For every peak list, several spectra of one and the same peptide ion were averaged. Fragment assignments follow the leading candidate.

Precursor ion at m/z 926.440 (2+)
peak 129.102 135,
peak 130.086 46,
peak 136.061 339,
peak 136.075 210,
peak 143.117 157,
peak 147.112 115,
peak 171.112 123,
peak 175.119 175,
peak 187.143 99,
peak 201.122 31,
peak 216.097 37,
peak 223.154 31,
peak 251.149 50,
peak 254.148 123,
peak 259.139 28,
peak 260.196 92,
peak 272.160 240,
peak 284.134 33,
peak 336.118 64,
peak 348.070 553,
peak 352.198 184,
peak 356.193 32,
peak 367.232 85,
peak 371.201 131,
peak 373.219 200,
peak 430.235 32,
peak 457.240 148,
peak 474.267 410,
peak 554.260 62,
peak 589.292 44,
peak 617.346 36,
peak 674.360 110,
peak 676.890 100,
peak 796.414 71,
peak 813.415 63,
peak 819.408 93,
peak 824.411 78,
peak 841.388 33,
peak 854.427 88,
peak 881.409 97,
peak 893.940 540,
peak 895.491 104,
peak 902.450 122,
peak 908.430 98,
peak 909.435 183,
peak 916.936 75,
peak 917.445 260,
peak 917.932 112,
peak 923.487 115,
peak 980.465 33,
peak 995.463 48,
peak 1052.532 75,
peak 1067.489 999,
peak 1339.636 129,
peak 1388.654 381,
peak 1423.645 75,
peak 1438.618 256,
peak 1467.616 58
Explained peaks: 175.119 y(1) +R | 373.219 y(3) +PT | 474.267 y(4) +T | 589.292 y(5) +D | 1467.616 y(12) | 841.388 y(14)^2+ +TI | 171.112 b(2) +GI | 272.160 b(3) +T | 824.411 b(8) | 923.487 b(9) +V | 1052.532 b(10) +E | 259.139 y(2)-NH3 | 356.193 y(3)-NH3 | 457.240 y(4)-NH3 | 254.148 b(3)-H2O | 367.232 b(4)-H2O | 143.117 a(2) | 895.491 a(9) | 917.445 precursor-H2O^2+ | 917.932 precursor-NH3^2+ | 136.075 imm Y
What it could be:
- GITINTSHVEY[Trioxidation]DTPTR 99%
Elemental formula: C77H122N22O31
Order not fixed by the main ion series: G1-I2, N5-H8, P14-T15

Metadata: The sample under study is from Escherichia coli. The technique used to fragment the peptides was HCD.